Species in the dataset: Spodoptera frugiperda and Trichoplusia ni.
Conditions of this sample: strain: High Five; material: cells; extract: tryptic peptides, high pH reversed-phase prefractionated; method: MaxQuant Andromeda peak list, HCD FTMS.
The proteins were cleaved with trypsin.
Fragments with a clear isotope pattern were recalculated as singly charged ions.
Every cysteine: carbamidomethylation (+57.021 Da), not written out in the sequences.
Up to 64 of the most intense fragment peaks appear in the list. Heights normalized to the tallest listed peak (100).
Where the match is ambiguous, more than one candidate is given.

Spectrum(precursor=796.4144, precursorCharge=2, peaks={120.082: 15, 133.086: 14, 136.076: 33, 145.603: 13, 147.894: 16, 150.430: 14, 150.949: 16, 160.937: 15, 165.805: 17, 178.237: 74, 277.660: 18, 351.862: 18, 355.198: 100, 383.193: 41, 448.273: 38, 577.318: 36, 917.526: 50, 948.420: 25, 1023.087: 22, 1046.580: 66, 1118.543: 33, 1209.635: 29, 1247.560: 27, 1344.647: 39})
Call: (pyro)-QTGLYENLLELSTK (confidence 90%)
Formula: C71H114N16O25; Calculated monoisotopic mass: 1590.8141 Da; Taxon: Trichoplusia ni; Precursor neutral mass: 1590.814 Da; Stretches of unproven order: Q1-L4, N7-L9, L11-S12, T13-K14
Peak labels:
m/z 355.20: a4+
m/z 1046.58: y9+
m/z 917.53: y8+
m/z 383.19: b4+
m/z 1344.65: b12+
m/z 448.27: y4+
m/z 577.32: y5+
m/z 136.08: imm. Y
m/z 1209.64: y10+